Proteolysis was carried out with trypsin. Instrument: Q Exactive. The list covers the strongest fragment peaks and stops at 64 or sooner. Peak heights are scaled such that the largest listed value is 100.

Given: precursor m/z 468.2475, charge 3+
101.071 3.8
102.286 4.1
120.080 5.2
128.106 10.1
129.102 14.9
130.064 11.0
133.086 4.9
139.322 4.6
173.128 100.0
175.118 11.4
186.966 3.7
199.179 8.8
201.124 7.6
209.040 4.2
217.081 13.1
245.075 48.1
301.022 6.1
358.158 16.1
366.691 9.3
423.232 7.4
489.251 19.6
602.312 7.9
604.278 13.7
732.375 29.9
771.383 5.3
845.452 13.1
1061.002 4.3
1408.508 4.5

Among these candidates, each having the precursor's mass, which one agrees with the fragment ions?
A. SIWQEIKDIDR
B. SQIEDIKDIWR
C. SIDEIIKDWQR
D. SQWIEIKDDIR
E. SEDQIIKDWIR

Option C.

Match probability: 99%
Fragment matches: y1 175.12, y3 489.25, y4 604.28, y5 732.38, y5²⁺ 366.69, y6 845.45, y6²⁺ 423.23, b2 201.12, a2 173.13, internal-DE-CO 217.08, internal-DE 245.08, internal-IDE 358.16, Q immonium 101.07